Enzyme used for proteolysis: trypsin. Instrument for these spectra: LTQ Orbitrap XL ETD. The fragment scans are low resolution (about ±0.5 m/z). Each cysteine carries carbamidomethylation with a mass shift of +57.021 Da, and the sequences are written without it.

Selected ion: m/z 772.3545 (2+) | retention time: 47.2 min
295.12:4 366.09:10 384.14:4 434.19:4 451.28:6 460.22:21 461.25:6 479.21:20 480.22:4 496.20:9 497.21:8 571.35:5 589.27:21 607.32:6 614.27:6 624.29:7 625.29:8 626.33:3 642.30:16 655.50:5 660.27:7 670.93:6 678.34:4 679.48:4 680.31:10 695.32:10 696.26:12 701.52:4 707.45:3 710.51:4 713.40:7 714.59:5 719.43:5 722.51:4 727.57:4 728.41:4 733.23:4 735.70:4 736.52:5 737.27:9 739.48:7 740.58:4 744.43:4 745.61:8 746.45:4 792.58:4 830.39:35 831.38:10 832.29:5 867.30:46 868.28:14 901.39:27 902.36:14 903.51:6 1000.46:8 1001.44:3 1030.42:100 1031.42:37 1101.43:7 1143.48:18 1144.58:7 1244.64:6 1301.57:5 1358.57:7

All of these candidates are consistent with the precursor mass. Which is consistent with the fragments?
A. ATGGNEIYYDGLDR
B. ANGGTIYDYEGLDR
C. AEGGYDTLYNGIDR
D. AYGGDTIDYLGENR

Which one? B, ANGGTIYDYEGLDR.

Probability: 99%
Assignments: b5-NH3 (384.14) | y7^2 (434.19) | y4 (460.22) | y4+i (461.25) | b6-H2O (496.20) | y5-H2O (571.35) | y5 (589.27) | y11-H2O^2 (642.30) | b7-NH3 (660.27) | y12^2 (680.31) | y13^2 (737.27) | y7 (867.30) | y7+i (868.28) | y8 (1030.42) | y8+i (1031.42) | y9 (1143.48) | y9+i (1144.58) | y10 (1244.64) | y11 (1301.57) | y12 (1358.57)